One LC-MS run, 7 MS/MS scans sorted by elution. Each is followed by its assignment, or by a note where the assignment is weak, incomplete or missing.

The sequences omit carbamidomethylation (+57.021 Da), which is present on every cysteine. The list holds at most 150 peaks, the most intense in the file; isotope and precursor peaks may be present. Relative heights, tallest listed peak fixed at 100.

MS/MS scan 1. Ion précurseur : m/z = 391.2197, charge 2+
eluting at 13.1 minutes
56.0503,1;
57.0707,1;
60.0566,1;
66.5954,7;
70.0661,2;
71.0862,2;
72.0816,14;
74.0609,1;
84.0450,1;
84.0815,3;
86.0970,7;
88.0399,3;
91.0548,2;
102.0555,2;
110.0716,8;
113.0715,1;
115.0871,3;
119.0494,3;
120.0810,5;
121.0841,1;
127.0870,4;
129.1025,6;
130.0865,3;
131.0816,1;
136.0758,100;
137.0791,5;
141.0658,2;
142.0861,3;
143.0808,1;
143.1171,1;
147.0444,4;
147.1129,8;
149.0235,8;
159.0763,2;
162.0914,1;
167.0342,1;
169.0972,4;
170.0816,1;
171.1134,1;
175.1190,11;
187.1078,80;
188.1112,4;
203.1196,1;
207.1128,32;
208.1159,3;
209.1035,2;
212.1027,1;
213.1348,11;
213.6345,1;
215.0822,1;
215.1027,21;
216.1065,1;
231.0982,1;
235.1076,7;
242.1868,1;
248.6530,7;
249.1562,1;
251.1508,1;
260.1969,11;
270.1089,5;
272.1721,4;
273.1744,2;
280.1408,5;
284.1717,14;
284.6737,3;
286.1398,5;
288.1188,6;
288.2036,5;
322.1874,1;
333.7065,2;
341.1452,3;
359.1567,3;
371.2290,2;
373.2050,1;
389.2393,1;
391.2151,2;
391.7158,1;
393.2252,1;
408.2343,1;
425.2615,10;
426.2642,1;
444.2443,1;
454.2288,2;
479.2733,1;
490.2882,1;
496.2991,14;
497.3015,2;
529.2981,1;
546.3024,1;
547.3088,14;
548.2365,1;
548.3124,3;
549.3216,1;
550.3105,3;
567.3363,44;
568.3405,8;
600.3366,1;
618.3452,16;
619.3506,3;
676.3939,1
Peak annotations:
175.1190,y1
288.2036,y2
425.2615,y3
496.2991,y4
248.6530,y4++
567.3363,y5
284.1717,y5++
333.7065,y6++
215.1027,b2
286.1398,b3
408.2343,y3-NH3
479.2733,y4-NH3
550.3105,y5-NH3
88.0399,a1
187.1078,a2
115.0871,internal AA-CO
143.0808,internal AA
143.1171,internal VA-CO
171.1134,internal VA
209.1035,internal AH
251.1508,internal HL
280.1408,internal AAH
322.1874,internal AHL
393.2252,internal AAHL
72.0816,immonium V
86.0970,immonium L/I
110.0716,immonium H
188.1112,a2 13C
216.1065,b2 13C
249.1562,y4++ 13C
284.6737,y5++ 13C
426.2642,y3 13C
497.3015,y4 13C
568.3405,y5 13C
Possible sequences: {"DVAAHLR": "90%"}
Modifications: none
Molecular formula: C33H56N12O10
Neutral mass: 780.425 Da

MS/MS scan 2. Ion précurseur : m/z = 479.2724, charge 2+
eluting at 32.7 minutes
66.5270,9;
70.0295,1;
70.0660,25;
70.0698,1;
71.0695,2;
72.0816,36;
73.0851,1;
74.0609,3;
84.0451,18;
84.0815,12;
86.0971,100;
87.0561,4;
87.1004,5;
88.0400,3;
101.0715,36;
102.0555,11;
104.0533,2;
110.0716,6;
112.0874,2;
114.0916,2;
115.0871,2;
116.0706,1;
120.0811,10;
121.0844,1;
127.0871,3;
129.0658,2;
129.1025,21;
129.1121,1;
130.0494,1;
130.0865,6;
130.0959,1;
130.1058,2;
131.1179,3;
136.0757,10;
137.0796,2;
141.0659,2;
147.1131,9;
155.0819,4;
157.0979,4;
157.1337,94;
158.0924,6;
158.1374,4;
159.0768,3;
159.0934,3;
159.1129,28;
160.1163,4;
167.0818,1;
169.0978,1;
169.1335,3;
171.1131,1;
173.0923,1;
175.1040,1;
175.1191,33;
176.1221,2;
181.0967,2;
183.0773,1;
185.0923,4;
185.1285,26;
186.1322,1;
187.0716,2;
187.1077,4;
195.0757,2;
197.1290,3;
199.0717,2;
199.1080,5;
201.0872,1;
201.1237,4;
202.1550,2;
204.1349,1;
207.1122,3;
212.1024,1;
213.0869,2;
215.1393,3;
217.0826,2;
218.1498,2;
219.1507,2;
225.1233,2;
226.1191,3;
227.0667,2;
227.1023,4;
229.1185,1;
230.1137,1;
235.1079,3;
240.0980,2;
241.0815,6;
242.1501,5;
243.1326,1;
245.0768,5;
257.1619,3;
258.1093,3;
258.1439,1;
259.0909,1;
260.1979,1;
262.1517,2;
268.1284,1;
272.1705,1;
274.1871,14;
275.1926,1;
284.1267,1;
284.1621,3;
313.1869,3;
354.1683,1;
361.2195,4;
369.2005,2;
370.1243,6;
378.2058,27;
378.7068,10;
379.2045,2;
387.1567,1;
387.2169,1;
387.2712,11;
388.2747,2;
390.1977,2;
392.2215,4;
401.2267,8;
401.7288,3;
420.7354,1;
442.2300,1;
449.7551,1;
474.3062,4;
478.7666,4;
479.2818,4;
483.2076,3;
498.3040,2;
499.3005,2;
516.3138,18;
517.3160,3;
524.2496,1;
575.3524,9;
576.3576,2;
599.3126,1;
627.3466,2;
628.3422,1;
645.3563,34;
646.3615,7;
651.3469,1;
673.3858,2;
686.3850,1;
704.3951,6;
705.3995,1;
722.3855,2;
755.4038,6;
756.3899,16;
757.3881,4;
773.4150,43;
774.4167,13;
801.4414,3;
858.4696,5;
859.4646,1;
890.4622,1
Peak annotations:
175.1191,y1
274.1871,y2
387.2712,y3
516.3138,y4
645.3563,y5
773.4150,y6
185.1285,b2
313.1869,b3
442.2300,b4
158.0924,y1-NH3
257.1619,y2-NH3
498.3040,y4-H2O
627.3466,y5-H2O
755.4038,y6-H2O
756.3899,y6-NH3
378.2058,y6-H2O++
157.1337,a2
215.1393,internal EL-CO
225.1233,internal EL-H2O
230.1137,internal QE-CO
240.0980,internal QE-H2O
241.0815,internal EE-H2O
242.1501,internal LQ
243.1326,internal EL
258.1093,internal QE
259.0909,internal EE
72.0816,immonium V
84.0451,immonium E-H2O
86.0971,immonium L/I
101.0715,immonium Q
102.0555,immonium E
112.0874,immonium R-NH3
129.1121,immonium R
73.0851,immonium V 13C
87.1004,immonium L/I 13C
158.1374,a2 13C
176.1221,y1 13C
186.1322,b2 13C
275.1926,y2 13C
378.7068,y6-H2O++ 13C
379.2045,y6-H2O++ 13C2
388.2747,y3 13C
517.3160,y4 13C
646.3615,y5 13C
757.3881,y6-NH3 13C
774.4167,y6 13C
Possible sequences: {"ALQEELVR": "95%"}
Modifications: none
Molecular formula: C41H72N12O14
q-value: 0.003
Neutral mass: 956.530 Da

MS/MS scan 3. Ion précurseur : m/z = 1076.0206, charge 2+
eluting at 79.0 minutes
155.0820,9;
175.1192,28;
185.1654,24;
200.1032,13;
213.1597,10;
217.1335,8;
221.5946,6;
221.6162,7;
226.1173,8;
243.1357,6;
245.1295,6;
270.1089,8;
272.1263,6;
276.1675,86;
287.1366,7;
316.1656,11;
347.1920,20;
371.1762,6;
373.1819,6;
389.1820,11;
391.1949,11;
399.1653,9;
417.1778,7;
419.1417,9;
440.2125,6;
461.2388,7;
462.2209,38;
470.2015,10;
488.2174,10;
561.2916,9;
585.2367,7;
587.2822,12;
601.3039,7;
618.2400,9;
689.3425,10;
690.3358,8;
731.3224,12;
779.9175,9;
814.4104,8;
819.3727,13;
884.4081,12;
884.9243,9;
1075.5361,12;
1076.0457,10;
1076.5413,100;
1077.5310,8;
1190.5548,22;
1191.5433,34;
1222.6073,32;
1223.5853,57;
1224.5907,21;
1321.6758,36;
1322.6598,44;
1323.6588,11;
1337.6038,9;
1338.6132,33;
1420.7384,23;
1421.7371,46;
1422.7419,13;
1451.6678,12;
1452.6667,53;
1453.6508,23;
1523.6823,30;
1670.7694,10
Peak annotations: nothing assigned
Possible sequences: unidentified
Neutral mass: 2150.027 Da

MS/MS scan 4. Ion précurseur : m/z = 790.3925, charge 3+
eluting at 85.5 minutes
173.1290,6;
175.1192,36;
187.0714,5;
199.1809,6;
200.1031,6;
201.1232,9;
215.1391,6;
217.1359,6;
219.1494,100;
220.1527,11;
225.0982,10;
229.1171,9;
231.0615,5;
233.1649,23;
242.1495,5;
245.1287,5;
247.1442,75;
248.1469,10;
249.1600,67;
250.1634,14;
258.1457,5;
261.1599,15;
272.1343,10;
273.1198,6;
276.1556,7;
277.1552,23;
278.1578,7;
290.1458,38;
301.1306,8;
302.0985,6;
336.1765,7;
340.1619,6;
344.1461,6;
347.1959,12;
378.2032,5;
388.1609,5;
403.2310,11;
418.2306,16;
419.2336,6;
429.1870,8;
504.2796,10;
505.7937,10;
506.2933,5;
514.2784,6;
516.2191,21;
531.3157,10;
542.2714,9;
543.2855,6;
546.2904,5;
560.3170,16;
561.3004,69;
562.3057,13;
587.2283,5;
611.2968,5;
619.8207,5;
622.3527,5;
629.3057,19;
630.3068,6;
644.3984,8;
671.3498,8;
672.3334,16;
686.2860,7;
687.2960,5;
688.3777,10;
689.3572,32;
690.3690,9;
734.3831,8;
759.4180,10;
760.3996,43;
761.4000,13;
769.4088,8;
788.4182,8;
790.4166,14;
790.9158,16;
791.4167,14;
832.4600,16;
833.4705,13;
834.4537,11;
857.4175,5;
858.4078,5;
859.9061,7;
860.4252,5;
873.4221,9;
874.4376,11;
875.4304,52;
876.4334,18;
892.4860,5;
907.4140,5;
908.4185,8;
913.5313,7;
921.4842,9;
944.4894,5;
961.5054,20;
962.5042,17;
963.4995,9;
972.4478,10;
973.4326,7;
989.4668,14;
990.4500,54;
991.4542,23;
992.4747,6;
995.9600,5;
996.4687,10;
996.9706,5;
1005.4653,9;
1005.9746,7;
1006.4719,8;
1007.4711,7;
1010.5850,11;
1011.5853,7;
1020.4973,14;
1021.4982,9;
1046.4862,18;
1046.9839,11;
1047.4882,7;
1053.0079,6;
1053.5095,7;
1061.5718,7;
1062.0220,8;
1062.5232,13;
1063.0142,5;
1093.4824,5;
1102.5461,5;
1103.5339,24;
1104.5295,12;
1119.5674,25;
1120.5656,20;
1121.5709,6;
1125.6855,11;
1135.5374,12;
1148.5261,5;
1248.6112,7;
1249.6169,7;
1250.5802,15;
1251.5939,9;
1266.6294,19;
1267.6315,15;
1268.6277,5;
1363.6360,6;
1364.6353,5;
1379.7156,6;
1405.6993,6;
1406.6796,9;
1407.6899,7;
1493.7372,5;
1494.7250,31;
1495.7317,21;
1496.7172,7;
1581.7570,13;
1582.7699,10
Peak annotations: nothing assigned
Possible sequences: no peptide assigned
Neutral mass: 2368.156 Da
A peptide near this m/z would explain some peaks: VFIGAYHSPFFLDDAQGTLNR (3+), giving y1 175.1192, b2 247.1442, y5 560.3170, y6 688.3777, y8 874.4376, y9 989.4668, y10 1102.5461, b10 1119.5674, y11 1249.6169, b11 1266.6294, b12 1379.7156, y13 1493.7372

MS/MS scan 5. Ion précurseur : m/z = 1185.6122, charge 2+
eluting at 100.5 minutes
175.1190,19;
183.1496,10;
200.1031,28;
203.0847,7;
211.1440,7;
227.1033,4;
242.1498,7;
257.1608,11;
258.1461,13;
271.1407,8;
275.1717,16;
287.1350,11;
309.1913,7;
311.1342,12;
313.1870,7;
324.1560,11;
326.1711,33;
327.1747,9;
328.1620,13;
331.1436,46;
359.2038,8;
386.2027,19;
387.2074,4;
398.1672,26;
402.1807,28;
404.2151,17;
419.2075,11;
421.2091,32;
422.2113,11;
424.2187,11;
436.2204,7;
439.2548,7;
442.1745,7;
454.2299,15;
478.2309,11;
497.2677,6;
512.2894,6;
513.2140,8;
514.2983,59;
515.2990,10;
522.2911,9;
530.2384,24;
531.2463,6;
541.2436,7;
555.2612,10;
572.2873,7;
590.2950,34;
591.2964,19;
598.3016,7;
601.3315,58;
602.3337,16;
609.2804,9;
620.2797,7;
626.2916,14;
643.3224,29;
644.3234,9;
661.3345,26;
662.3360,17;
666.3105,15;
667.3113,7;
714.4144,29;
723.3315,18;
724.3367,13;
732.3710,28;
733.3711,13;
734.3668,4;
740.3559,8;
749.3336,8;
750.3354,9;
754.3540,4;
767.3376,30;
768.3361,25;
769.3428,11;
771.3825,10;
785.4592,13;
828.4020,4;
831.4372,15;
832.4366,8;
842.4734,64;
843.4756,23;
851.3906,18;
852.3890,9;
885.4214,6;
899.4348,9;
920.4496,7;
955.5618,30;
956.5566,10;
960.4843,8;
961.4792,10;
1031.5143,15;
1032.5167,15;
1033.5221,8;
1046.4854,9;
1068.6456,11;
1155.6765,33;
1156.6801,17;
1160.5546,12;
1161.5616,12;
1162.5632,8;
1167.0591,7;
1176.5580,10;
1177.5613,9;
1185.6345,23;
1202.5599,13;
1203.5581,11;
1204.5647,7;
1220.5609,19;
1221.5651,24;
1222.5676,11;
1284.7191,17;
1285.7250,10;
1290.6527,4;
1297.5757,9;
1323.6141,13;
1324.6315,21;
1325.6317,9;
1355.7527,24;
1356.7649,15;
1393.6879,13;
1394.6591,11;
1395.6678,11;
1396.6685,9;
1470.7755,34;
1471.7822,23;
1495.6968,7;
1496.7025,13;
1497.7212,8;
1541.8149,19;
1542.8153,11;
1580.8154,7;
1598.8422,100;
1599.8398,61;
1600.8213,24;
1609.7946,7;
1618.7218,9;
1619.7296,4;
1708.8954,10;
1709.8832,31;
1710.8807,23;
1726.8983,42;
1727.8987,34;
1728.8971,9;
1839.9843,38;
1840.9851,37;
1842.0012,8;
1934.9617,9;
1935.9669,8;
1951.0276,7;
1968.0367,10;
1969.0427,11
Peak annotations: nothing assigned
Possible sequences: no reliable match
Neutral mass: 2369.210 Da
A peptide near this m/z would explain some peaks: ASMGPPPEPPTSAPDGQPLDLTAYEAEVAAWEQK (3+), giving y2 275.1717, y3 404.2151, b6 541.2436, y4 590.2950, y5 661.3345, y6 732.3710, b8 767.3376, y7 831.4372, y8 960.4843, y9 1031.5143, y10 1160.5546, b13 1220.5609, y11 1323.6141, y12 1394.6591, y13 1495.6968

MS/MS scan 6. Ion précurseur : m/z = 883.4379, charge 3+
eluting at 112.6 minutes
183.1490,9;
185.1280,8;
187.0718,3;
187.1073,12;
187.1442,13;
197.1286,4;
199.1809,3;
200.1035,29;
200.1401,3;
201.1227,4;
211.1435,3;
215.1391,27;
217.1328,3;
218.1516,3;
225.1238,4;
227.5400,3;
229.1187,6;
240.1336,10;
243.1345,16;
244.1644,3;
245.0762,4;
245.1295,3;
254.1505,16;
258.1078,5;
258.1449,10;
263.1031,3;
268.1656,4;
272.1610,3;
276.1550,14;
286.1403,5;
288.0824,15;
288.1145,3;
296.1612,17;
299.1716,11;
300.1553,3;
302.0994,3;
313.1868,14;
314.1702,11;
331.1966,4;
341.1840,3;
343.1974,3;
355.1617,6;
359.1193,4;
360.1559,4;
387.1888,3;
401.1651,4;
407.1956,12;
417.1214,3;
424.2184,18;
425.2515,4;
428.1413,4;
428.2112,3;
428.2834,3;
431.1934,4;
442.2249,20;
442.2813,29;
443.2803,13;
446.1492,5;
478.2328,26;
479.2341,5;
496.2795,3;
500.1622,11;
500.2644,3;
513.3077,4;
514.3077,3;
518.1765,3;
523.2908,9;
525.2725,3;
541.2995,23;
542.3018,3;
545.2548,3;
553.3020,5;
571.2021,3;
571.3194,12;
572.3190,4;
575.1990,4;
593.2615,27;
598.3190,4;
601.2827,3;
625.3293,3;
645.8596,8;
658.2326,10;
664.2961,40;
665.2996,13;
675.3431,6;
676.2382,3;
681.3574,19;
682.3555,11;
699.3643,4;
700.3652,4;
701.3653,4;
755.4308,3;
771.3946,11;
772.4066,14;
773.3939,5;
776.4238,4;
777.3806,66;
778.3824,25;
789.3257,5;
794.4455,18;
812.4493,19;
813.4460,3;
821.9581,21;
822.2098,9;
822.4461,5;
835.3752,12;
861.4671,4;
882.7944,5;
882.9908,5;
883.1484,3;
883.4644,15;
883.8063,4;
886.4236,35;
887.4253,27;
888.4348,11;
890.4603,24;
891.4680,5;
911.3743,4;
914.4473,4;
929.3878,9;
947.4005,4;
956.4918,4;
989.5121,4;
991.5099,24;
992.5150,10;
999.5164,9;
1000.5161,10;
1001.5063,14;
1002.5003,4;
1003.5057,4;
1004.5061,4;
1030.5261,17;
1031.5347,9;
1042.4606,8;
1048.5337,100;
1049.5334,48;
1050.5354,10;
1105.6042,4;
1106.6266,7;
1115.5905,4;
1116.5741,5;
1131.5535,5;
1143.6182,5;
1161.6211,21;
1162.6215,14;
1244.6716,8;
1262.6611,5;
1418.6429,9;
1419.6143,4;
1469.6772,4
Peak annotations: nothing assigned
Possible sequences: unassigned
Neutral mass: 2647.292 Da

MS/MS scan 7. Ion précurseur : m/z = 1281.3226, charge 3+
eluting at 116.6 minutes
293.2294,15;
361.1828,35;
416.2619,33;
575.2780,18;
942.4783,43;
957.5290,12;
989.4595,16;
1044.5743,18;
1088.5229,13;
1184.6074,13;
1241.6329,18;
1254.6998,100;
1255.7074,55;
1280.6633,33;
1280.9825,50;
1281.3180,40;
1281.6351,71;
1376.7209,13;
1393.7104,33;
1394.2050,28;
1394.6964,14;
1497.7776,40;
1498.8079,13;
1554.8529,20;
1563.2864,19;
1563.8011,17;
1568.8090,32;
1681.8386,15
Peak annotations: nothing assigned
Possible sequences: unknown
Neutral mass: 3840.946 Da

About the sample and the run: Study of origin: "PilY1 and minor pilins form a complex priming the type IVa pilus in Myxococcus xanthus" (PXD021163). The origin of the sample is Myxococcus xanthus DK 1622. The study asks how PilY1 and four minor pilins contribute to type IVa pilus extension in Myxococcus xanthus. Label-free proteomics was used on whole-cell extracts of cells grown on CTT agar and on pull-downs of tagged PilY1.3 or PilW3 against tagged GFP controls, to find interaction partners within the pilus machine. Recorded for this sample: strain: DK1622 derivative. Digest: trypsin. Mass spectrometer used: Q Exactive.